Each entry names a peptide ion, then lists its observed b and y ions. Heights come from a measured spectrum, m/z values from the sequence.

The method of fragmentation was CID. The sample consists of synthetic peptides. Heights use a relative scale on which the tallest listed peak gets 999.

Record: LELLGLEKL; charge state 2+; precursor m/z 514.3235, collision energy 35
'243.134','574' "b2"
'251.665','1' "y4(2+)"
'260.197','92' "y2"
'280.176','1' "y5(2+)"
'336.718','1' "y6(2+)"
'356.218','433' "b3"
'389.239','93' "y3"
'393.260','41' "y7(2+)"
'448.776','106' "b8(2+)"
'457.781','20' "y8(2+)"
'469.302','243' "b4"
'502.324','79' "y4"
'526.324','54' "b5"
'559.345','770' "y5"
'639.408','161' "b6"
'672.429','406' "y6"
'768.450','292' "b7"
'785.513','999' "y7"
'896.545','244' "b8"
'914.556','79' "y8"

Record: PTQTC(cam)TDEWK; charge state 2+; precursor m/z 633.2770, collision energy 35
'199.108','129' "b2"
'327.166','123' "b3"
'333.192','592' "y2"
'419.674','12' "y6(2+)"
'428.214','102' "b4"
'462.235','272' "y3"
'470.197','10' "y7(2+)"
'534.227','155' "y8(2+)"
'577.262','191' "y4"
'584.751','175' "y9(2+)"
'588.245','96' "b5"
'678.309','260' "y5"
'689.292','33' "b6"
'804.319','397' "b7"
'838.340','491' "y6"
'933.362','339' "b8"
'939.388','999' "y7"
'1067.446','680' "y8"
'1119.441','99' "b9"
'1168.494','350' "y9"

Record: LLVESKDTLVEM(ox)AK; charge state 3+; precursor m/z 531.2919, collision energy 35
'183.096','1' "y3(2+)"
'218.150','2' "y2"
'227.175','98' "b2"
'247.618','1' "y4(2+)"
'297.152','29' "y5(2+)"
'326.244','21' "b3"
'335.710','2' "b6(2+)"
'353.694','7' "y6(2+)"
'365.185','7' "y3"
'393.224','3' "b7(2+)"
'404.218','5' "y7(2+)"
'443.748','27' "b8(2+)"
'455.286','25' "b4"
'461.731','4' "y8(2+)"
'494.228','76' "y4"
'500.290','63' "b9(2+)"
'525.779','2' "y9(2+)"
'542.318','7' "b5"
'549.824','24' "b10(2+)"
'569.295','55' "y10(2+)"
'593.296','133' "y5"
'614.345','6' "b11(2+)"
'633.816','140' "y11(2+)"
'670.413','4' "b6"
'683.350','999' "y12(2+)"
'687.863','4' "b12(2+)"
'706.380','18' "y6"
'723.381','4' "b13(2+)"
'739.892','55' "y13(2+)"
'785.440','5' "b7"
'807.428','4' "y7"
'886.488','28' "b8"
'922.455','4' "y8"
'999.572','22' "b9"
'1098.641','1' "b10"
'1137.582','1' "y10"

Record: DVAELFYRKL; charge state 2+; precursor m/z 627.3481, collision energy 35
'215.103','201' "b2"
'260.197','67' "y2"
'286.140','196' "b3"
'363.719','17' "y5(2+)"
'415.182','297' "b4"
'416.298','211' "y3"
'420.261','133' "y6(2+)"
'484.782','190' "y7(2+)"
'497.753','21' "b8(2+)"
'520.300','999' "y8(2+)"
'528.266','174' "b5"
'569.835','541' "y9(2+)"
'579.361','518' "y4"
'675.335','75' "b6"
'726.430','948' "y5"
'838.398','60' "b7"
'839.514','730' "y6"
'968.556','232' "y7"
'994.499','266' "b8"
'1039.594','272' "y8"
'1122.594','27' "b9"

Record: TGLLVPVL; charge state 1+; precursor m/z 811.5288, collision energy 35
'231.170','2' "y2"
'272.160','68' "b3"
'328.223','288' "y3"
'385.245','181' "b4"
'427.292','48' "y4"
'484.313','999' "b5"
'540.376','9' "y5"
'581.366','51' "b6"
'653.460','5' "y6"
'680.434','170' "b7"
'710.481','1' "y7"

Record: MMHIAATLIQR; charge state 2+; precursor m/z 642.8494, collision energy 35
'263.088','12' "b2"
'303.178','30' "y2"
'328.156','5' "b6(2+)"
'351.219','11' "y6(2+)"
'400.147','335' "b3"
'416.262','97' "y3"
'443.279','17' "y8(2+)"
'511.809','999' "y9(2+)"
'513.231','361' "b4"
'529.346','137' "y4"
'555.794','23' "b10(2+)"
'577.329','75' "y10(2+)"
'584.268','210' "b5"
'630.393','216' "y5"
'655.305','98' "b6"
'701.430','344' "y6"
'756.353','70' "b7"
'772.468','888' "y7"
'869.437','55' "b8"
'885.552','295' "y8"
'982.521','43' "b9"
'1022.611','48' "y9"
'1110.580','49' "b10"

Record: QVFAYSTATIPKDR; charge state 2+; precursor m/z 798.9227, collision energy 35
'228.134','7' "b2"
'290.146','10' "y2"
'375.203','52' "b3"
'418.241','8' "y3"
'446.240','48' "b4"
'494.775','16' "y9(2+)"
'515.294','999' "y4"
'576.306','30' "y10(2+)"
'609.303','66' "b5"
'611.825','35' "y11(2+)"
'628.378','122' "y5"
'654.353','9' "b12(2+)"
'685.359','305' "y12(2+)"
'696.335','32' "b6"
'729.425','230' "y6"
'734.893','57' "y13(2+)"
'868.420','41' "b8"
'901.510','169' "y8"
'969.468','43' "b9"
'988.542','465' "y9"
'1082.552','106' "b10"
'1151.605','236' "y10"
'1222.643','137' "y11"
'1307.699','3' "b12"
'1369.711','155' "y12"
'1422.726','69' "b13"
'1468.779','8' "y13"

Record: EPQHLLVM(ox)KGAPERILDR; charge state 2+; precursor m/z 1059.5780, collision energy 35
'403.230','3' "y3"
'492.220','2' "b4"
'516.314','12' "y4"
'577.836','2' "y10(2+)"
'605.304','13' "b5"
'659.353','3' "b12(2+)"
'672.415','43' "y5"
'718.388','18' "b6"
'801.458','1' "y6"
'817.457','27' "b7"
'858.467','2' "b15(2+)"
'882.501','79' "y15(2+)"
'898.510','14' "y7"
'915.009','110' "b16(2+)"
'946.530','113' "y16(2+)"
'964.492','45' "b8"
'969.548','10' "y8"
'972.522','85' "b17(2+)"
'995.057','999' "y17(2+)"
'1026.569','77' "y9"
'1092.587','19' "b9"
'1149.609','3' "b10"
'1154.664','11' "y10"
'1220.646','27' "b11"
'1301.699','4' "y11"
'1317.698','3' "b12"
'1400.768','1' "y12"
'1446.741','28' "b13"
'1513.852','3' "y13"
'1602.842','11' "b14"
'1626.936','1' "y14"
'1715.926','3' "b15"
'1763.995','1' "y15"
'1829.010','3' "b16"
'1944.037','343' "b17"

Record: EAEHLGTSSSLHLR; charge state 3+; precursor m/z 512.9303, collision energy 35
'175.119','109' "y1"
'201.087','28' "b2"
'213.135','99' "y3(2+)"
'234.098','10' "b4(2+)"
'269.677','134' "y4(2+)"
'288.203','240' "y2"
'290.640','13' "b5(2+)"
'313.193','127' "y5(2+)"
'330.130','32' "b3"
'356.709','278' "y6(2+)"
'369.674','20' "b7(2+)"
'400.225','262' "y7(2+)"
'413.190','105' "b8(2+)"
'425.262','876' "y3"
'450.749','123' "y8(2+)"
'456.707','78' "b9(2+)"
'467.188','146' "b4"
'479.259','999' "y9(2+)"
'500.223','143' "b10(2+)"
'535.801','266' "y10(2+)"
'538.346','388' "y4"
'556.765','39' "b11(2+)"
'580.273','139' "b5"
'604.331','569' "y11(2+)"
'625.294','402' "b12(2+)"
'625.378','402' "y5"
'637.294','82' "b6"
'668.852','288' "y12(2+)"
'681.836','104' "b13(2+)"
'704.371','79' "y13(2+)"
'712.410','235' "y6"
'738.342','30' "b7"
'799.442','93' "y7"
'825.374','98' "b8"
'900.490','6' "y8"
'912.406','12' "b9"
'957.511','31' "y9"
'999.438','37' "b10"
'1070.595','13' "y10"
'1112.522','11' "b11"

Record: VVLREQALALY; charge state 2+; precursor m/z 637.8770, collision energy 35
'182.081','7' "y1"
'199.144','2' "b2"
'295.165','120' "y2"
'312.228','3' "b3"
'363.219','1' "b6(2+)"
'366.202','58' "y3"
'398.737','1' "b7(2+)"
'455.279','19' "b8(2+)"
'468.329','21' "b4"
'479.286','28' "y4"
'482.267','27' "y8(2+)"
'490.798','533' "b9(2+)"
'538.809','63' "y9(2+)"
'547.340','999' "b10(2+)"
'550.324','20' "y5"
'588.343','1' "y10(2+)"
'597.372','8' "b5"
'678.382','6' "y6"
'725.430','37' "b6"
'796.468','46' "b7"
'807.425','7' "y7"
'909.552','219' "b8"
'963.526','8' "y8"
'980.589','400' "b9"
'1076.610','16' "y9"
'1093.673','45' "b10"
'1175.678','1' "y10"

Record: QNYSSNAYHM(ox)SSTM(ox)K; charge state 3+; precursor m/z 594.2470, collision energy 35
'198.102','7' "y3(2+)"
'243.109','27' "b2"
'285.134','4' "y5(2+)"
'294.148','16' "y2"
'358.651','5' "y6(2+)"
'395.196','28' "y3"
'406.172','32' "b3"
'427.181','135' "y7(2+)"
'482.228','22' "y4"
'493.204','10' "b4"
'508.712','226' "y8(2+)"
'533.223','17' "b9(2+)"
'544.231','209' "y9(2+)"
'569.260','81' "y5"
'580.236','41' "b5"
'601.252','125' "y10(2+)"
'606.741','10' "b10(2+)"
'644.768','654' "y11(2+)"
'650.257','8' "b11(2+)"
'688.284','999' "y12(2+)"
'693.773','11' "b12(2+)"
'694.279','4' "b6"
'716.295','70' "y6"
'744.296','6' "b13(2+)"
'765.316','13' "b7"
'769.816','560' "y13(2+)"
'826.838','61' "y14(2+)"
'853.354','41' "y7"
'928.380','5' "b8"
'1016.418','11' "y8"
'1065.438','2' "b9"
'1087.455','1' "y9"
'1201.498','1' "y10"
'1299.506','1' "b11"

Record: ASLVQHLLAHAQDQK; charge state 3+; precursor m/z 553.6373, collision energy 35
'159.076','2' "b2"
'272.160','25' "b3"
'275.171','125' "y2"
'295.151','1' "y5(2+)"
'363.680','32' "y6(2+)"
'371.229','20' "b4"
'375.219','1' "b7(2+)"
'390.198','7' "y3"
'399.199','18' "y7(2+)"
'431.761','3' "b8(2+)"
'455.741','14' "y8(2+)"
'467.279','2' "b9(2+)"
'499.287','10' "b5"
'512.283','18' "y9(2+)"
'518.257','19' "y4"
'535.809','79' "b10(2+)"
'571.327','28' "b11(2+)"
'580.812','83' "y10(2+)"
'589.294','48' "y5"
'636.346','131' "b6"
'644.841','132' "y11(2+)"
'692.870','999' "b13(2+)"
'694.376','246' "y12(2+)"
'726.353','23' "y6"
'749.430','29' "b7"
'750.918','170' "y13(2+)"
'756.900','49' "b14(2+)"
'794.434','28' "y14(2+)"
'797.390','19' "y7"
'862.515','18' "b8"
'910.474','12' "y8"
'933.552','31' "b9"
'1023.558','5' "y9"
'1070.611','5' "b10"
'1141.648','2' "b11"
'1160.617','1' "y10"